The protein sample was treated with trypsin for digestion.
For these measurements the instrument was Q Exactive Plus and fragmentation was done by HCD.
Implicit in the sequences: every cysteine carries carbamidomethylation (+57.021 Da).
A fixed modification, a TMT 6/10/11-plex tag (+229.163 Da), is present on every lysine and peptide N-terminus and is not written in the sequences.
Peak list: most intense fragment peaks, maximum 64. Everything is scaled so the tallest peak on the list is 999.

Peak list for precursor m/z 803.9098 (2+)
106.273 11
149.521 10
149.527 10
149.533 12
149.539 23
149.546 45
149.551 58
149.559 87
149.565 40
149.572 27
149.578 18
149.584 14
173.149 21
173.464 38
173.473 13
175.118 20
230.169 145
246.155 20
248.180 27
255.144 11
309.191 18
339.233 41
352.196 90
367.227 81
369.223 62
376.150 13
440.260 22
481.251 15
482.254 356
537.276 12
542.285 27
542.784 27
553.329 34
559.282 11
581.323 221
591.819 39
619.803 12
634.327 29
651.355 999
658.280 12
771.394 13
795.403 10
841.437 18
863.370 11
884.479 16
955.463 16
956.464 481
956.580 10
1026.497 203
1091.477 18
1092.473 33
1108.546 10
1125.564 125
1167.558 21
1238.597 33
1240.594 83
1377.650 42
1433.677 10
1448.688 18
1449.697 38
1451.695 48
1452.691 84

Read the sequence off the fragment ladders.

A neutral mass of 1605.805 Da follows from the precursor at m/z 803.9098 with charge 2+.

The y ions, taken from the C-terminus, build up from water plus a proton (19.018):
y1 175.118: +156.100 = R
y3 369.223: +194.105 = possibly P + P
y4 440.260: +71.037 = A
y6 651.355: +211.095 = a gap that fits N + P (order open)
y ion 1026.497: +375.142 = an unread stretch
y ion 1125.564: +99.067 = V
y ion 1240.594: +115.030 = D
Gap from the last y ion to MH+: 366.22 = H with the terminal +229.16

b ions, from the N-terminus, starting at a proton (1.007):
b1 367.227: +366.220 = H with the terminal +229.16
b2 482.254: +115.027 = D
b3 581.323: +99.069 = V
b5 841.437: +260.114 = a gap that fits L/I + M(+15.99), or P + Y (order open)
b6 956.464: +115.027 = D
b8 1167.558: +211.094 = a gap that fits N + P (order open)
b9 1238.597: +71.039 = A
Gap between the last b ion and the whole peptide (MH+, less water): 350.20 = an unread stretch

What the steps support is HDV(260.114 Da)D(211.094 Da)A(194.105 Da)R; they leave the rest open.

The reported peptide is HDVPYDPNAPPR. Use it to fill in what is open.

Gap 260.114 -> PY (260.116)
Gap 211.094 -> PN (211.096)
Gap 194.105 -> PP (194.106)
Total: 1605.810 Da calculated, 1605.805 Da from the precursor.

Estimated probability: 0.99
Annotation:
- 175.118: y1
- 230.169: intact tag
- 255.144: y2-NH3
- 339.233: a1
- 352.196: y3-NH3
- 367.227: b1
- 369.223: y3
- 376.150: int(PYD)
- 440.260: y4
- 482.254: b2
- 537.276: y5-NH3
- 553.329: a3
- 581.323: b3
- 619.803: b9^2
- 634.327: y6-NH3
- 651.355: y6
- 658.280: int(PYDPNA)
- 795.403: precursor-NH3^2
- 841.437: b5
- 956.464: b6
- 1026.497: y9
- 1108.546: y10-NH3
- 1125.564: y10
- 1167.558: b8
- 1238.597: b9
- 1240.594: y11